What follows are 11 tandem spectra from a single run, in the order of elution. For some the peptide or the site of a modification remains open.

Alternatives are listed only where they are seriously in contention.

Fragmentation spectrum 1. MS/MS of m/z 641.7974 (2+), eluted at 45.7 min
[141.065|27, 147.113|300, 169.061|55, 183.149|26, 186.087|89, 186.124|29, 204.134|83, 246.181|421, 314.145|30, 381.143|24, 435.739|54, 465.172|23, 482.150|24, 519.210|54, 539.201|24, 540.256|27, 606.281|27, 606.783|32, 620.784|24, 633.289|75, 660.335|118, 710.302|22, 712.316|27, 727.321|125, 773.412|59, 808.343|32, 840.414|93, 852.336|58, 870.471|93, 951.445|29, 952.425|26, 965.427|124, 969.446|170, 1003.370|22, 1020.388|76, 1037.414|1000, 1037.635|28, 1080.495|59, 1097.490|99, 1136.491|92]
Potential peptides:
#1 ANQEITENDVK with a sodium ion in place of a proton (+21.982 Da); the site is not settled (90%)
Protein match: DNA-directed RNA polymerase subunit beta' (rpoC, Q6MJ10) | Location: 846-856 | Protein's organism: Bdellovibrio bacteriovorus
Fragment ions: 147.113 y1+, 246.181 y2+, 727.321 y6+, 840.414 y7+, 969.446 y8+, 606.281 y10++, 186.087 b2+, 314.145 b3+, 808.343 b7+, 1037.414 b9+, 1136.491 b10+, 710.302 y6-NH3+, 951.445 y8-H2O+, 952.425 y8-NH3+, 540.256 y9-H2O++, 169.061 b2-NH3+, 1020.388 b9-NH3+, 633.289 p-NH3++, 482.150 int(TE(na)ND), 606.783 y10++ 13C

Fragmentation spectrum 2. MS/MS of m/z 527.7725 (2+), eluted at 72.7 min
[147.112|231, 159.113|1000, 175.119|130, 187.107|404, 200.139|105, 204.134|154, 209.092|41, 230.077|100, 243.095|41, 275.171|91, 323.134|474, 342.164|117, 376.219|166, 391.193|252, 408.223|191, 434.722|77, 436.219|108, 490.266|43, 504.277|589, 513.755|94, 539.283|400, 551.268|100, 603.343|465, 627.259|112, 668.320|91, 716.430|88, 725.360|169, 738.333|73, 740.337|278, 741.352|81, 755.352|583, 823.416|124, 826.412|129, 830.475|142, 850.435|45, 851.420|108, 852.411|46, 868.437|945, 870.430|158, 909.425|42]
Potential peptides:
#1 SVLSEEALGK plus a sodium ion in place of a proton (+21.982 Da), site not determined (90%)
Protein match: Outer membrane protein (B9G79_11365, A0A1Z3N9G2) | Location: 75-84 | Protein's organism: Bdellovibrio bacteriovorus
Fragment ions: 147.112 y1+, 204.134 y2+, 539.283 y5+, 668.320 y6+, 755.352 y7+, 868.437 y8+, 434.722 y8++, 187.107 b2+, 738.333 b7+, 850.435 y8-H2O+, 159.113 a2+

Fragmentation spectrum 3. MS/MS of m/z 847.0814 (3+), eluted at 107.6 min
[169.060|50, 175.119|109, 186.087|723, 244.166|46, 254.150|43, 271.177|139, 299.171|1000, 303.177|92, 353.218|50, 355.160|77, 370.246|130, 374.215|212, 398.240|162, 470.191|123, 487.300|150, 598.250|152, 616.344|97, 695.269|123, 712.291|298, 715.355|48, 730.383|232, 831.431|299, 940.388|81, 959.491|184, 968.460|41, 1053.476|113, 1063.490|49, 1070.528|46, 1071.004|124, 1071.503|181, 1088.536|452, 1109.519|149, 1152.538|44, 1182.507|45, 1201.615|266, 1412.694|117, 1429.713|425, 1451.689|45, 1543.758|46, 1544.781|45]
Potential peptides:
#1 ANLVPAGEDQNPMIEQTNEIAQR selected as M+1 (99%)
Modifications: none | Protein match: Tryptophan--tRNA ligase (B9G79_15805, A0A1Z3NBT5) | Location: 143-165 | Protein's organism: Bdellovibrio bacteriovorus
Fragment ions: 175.119 y1+, 303.177 y2+, 374.215 y3+, 487.300 y4+, 616.344 y5+, 730.383 y6+, 831.431 y7+, 959.491 y8+, 1088.536 y9+, 1201.615 y10+, 1429.713 y12+, 715.355 y12++, 1543.758 y13+, 1071.004 y19++, 186.087 b2+, 299.171 b3+, 398.240 b4+, 1109.519 b11+, 1070.528 y9-H2O+, 1071.503 y9-NH3+, 1412.694 y12-NH3+, 169.060 b2-NH3+, 271.177 a3+, 370.246 a4+, 355.160 int(PAGE), 470.191 int(PAGED), 598.250 int(PAGEDQ)

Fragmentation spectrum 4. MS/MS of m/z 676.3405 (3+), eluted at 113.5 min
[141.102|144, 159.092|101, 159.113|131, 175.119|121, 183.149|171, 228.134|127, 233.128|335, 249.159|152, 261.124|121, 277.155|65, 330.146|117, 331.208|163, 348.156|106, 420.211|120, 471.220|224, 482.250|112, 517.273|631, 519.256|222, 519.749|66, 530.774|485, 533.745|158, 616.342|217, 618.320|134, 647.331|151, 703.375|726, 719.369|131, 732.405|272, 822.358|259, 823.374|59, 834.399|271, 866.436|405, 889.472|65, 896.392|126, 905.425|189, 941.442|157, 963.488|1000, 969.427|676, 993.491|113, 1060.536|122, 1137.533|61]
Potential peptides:
#1 YLNTPIISAAM(ox)DTVTENR selected as M+2 (90%)
Modifications: oxidation on M11 | Protein match: Inosine-5'-monophosphate dehydrogenase (guaB, A0A162G7N5) | Location: 39-56 | Protein's organism: Bdellovibrio bacteriovorus
Fragment ions: 175.119 y1+, 519.256 y4+, 618.320 y5+, 719.369 y6+, 834.399 y7+, 277.155 b2+, 249.159 a2+

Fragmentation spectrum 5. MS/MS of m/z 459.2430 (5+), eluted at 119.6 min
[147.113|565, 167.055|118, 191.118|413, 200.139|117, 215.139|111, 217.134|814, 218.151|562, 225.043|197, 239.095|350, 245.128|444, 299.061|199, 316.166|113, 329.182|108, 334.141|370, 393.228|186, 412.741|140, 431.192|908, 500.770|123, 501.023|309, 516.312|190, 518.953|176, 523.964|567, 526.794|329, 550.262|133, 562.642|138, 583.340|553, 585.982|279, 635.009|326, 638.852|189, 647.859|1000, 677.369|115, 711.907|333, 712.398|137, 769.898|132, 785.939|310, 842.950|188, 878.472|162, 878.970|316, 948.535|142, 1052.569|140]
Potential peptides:
#1 GAYPFADFKEIIDRHLAEAK selected as M+1 (99%)
Modifications: none | Protein match: Thiol:disulfide interchange protein (B9G79_14560, A0A1Z3NB67) | Location: 241-260 | Protein's organism: Bdellovibrio bacteriovorus
Fragment ions: 147.113 y1+, 218.151 y2+, 412.741 y7++, 526.794 y9++, 583.340 y10++, 647.859 y11++, 711.907 y12++, 523.964 y13+++, 842.950 y14++, 878.472 y15++, 585.982 y15+++, 635.009 y16+++, 200.139 y2-H2O+, 329.182 y3-H2O+, 638.852 y11-H2O++, 217.134 int(PF-CO), 245.128 int(PF), 316.166 int(PFA), 334.141 int(FAD), 431.192 int(PFAD), 878.970 y15++ 13C

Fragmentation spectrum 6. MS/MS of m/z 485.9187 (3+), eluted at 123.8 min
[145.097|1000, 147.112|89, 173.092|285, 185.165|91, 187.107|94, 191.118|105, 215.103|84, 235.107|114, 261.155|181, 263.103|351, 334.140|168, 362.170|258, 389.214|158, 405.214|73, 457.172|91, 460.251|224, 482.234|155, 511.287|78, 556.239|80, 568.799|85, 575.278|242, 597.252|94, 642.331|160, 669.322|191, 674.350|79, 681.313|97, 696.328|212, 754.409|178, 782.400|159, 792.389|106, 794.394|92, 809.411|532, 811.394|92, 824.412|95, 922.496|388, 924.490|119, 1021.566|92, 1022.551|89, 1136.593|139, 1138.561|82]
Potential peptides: unknown

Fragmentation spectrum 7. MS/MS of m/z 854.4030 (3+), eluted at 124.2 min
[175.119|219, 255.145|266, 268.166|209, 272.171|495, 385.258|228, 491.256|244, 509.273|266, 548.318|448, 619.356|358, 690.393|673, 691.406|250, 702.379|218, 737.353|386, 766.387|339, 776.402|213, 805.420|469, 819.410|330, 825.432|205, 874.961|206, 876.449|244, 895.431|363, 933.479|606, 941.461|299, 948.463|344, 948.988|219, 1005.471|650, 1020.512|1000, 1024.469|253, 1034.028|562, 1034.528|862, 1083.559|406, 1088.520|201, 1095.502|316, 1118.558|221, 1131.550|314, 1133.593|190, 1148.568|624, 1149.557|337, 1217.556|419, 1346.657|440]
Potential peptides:
#1 IDGSSTVFPITEAM(ox)AEEFQTSQR selected as M+1 (90%)
Modifications: oxidation on M14 | Protein match: Phosphate-binding protein (B9G79_10625, A0A1Z3N950) | Location: 27-49 | Protein's organism: Bdellovibrio bacteriovorus
Fragment ions: 175.119 y1+, 491.256 y4+, 766.387 y6+, 895.431 y7+, 1024.469 y8+, 1095.502 y9+, 1118.558 b11+

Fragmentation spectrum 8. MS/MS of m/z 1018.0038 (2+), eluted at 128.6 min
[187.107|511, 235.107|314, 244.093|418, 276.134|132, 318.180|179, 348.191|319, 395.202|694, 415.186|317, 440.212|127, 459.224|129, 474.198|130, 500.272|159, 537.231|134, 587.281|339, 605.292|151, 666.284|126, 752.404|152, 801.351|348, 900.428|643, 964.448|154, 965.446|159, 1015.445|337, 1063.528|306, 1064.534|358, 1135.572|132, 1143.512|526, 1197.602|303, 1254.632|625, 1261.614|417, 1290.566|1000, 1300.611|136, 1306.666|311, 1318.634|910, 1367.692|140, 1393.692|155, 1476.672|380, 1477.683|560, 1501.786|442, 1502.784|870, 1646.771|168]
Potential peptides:
#1 VAFAGLK(cm)FQDVGSFDYGR (75%)
#2 other (25%)
Fragment ions: 395.202 y3+, 801.351 y7+, 900.428 y8+, 1015.445 y9+, 1143.512 y10+, 1290.566 y11+, 1476.672 y12+, 1646.771 y14+, 318.180 b3+, 1135.572 b10+, 276.134 int(FAG), 1477.683 y12+ 13C

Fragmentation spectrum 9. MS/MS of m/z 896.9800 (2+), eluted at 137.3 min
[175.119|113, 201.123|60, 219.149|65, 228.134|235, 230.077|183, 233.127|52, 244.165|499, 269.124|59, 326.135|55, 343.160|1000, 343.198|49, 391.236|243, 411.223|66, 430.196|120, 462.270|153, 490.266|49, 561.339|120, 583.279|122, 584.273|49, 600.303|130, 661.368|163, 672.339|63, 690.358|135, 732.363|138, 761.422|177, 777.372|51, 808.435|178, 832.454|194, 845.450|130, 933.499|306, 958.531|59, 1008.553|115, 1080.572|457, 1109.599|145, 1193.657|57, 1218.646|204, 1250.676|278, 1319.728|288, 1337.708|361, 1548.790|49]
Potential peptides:
#1 INDLSGLFTAAEVAFPK (99%)
Modifications: none | Protein match: Uncharacterized RNA methyltransferase Bd2056 (Bd2056, Q6MLF5) | Location: 42-58 | Protein's organism: Bdellovibrio bacteriovorus
Fragment ions: 244.165 y2+, 391.236 y3+, 462.270 y4+, 561.339 y5+, 761.422 y7+, 832.454 y8+, 933.499 y9+, 1080.572 y10+, 1193.657 y11+, 1250.676 y12+, 1337.708 y13+, 228.134 b2+, 343.160 b3+, 600.303 b6+, 1548.790 y15-NH3+, 326.135 b3-NH3+, 201.123 int(LS), 230.077 int(ND), 430.196 int(NDLS)

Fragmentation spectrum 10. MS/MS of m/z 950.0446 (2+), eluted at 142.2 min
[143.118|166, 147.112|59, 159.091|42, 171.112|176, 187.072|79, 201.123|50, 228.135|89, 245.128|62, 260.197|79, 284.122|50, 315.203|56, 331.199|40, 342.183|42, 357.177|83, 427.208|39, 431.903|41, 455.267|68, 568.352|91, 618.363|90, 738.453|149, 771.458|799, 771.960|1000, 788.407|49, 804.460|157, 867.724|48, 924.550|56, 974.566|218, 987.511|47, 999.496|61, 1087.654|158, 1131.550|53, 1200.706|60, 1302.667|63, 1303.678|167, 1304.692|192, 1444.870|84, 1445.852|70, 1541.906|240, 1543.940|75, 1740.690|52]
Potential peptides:
#1 AVGEPPFLLGISVWTALK selected as M+1 (99%)
Modifications: none | Protein match: Xanthine dehydrogenase molybdopterin binding subunit (B9G79_06135, A0A1Z3N6T1) | Location: 727-744 | Protein's organism: Bdellovibrio bacteriovorus
Fragment ions: 147.112 y1+, 260.197 y2+, 618.363 y5+, 804.460 y7+, 974.566 y9+, 1087.654 y10+, 1444.870 y13+, 1541.906 y14+, 771.458 y14++, 171.112 b2+, 228.135 b3+, 357.177 b4+, 143.118 a2+, 187.072 int(GE), 201.123 int(IS), 245.128 int(PF), 284.122 int(GEP), 342.183 int(PPF), 455.267 int(PPFL), 568.352 int(PPFLL), 159.091 W immonium, 771.960 y14++ 13C

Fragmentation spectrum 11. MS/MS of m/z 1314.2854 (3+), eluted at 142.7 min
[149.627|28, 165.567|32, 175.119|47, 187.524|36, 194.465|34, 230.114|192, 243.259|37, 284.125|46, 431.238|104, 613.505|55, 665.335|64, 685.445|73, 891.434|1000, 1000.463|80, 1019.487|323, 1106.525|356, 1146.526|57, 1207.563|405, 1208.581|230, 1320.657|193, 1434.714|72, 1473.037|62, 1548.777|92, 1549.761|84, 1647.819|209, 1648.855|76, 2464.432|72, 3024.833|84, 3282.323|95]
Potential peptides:
#1 ATEVAGQDEVDGDEISFEGPFVVDLLTSQPESFGQAR selected as M+1 (90%)
Modifications: none | Protein match: Lipoprotein (Bd3719, Q6MH42) | Location: 97-133 | Protein's organism: Bdellovibrio bacteriovorus
Fragment ions: 175.119 y1+, 431.238 y4+, 665.335 y6+, 891.434 y8+, 1019.487 y9+, 1106.525 y10+, 1207.563 y11+, 1320.657 y12+, 1548.777 y14+, 1647.819 y15+, 1000.463 b10+, 284.125 b3-H2O+

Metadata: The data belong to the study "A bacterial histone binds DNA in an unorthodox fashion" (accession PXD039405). Sample details: organism: Bdellovibrio bacteriovorus; material: cells; extract: whole cell extract; method: Q Exactive, HCD, 120 min gradient. Enzymatic digestion was performed using trypsin. Precursors were fragmented using HCD.